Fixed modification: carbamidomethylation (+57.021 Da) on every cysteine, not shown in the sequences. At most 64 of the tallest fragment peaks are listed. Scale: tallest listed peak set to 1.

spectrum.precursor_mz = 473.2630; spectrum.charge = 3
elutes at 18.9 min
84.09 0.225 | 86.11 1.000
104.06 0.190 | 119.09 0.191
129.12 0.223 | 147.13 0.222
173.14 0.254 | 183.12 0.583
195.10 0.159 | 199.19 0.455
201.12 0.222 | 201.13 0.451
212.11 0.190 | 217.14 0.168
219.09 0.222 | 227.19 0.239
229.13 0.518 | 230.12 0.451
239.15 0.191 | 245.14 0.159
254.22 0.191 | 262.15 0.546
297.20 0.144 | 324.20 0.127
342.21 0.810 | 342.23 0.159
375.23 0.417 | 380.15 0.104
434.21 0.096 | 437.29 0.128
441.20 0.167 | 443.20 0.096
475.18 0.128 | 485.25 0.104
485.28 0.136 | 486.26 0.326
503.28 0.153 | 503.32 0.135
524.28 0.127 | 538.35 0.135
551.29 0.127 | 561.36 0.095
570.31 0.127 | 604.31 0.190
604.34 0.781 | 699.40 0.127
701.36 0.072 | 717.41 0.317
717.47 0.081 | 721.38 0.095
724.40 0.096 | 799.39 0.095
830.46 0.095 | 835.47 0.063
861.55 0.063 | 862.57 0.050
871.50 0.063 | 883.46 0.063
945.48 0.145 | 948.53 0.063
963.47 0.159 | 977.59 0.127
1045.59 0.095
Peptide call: EVLLDMLTQLDK
How sure: 50%
Alternative assignments: EVILDMLTQLDK 50%
Precursor neutral mass: 1416.767 Da
Identified fragments (top candidate):
  201.12 a2
  324.20 b3-H2O
  342.21 b3
  485.28 y4-H2O
  486.26 y4-NH3
  503.28 y4
  570.31 b5
  604.34 y5
  699.40 y6-H2O
  701.36 b6
  717.41 y6
  830.46 y7-H2O
  945.48 y8-H2O
  963.47 y8

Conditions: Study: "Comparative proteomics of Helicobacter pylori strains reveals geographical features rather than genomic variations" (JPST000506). The sample: organism: Helicobacter pylori. The peptides result from digestion with trypsin.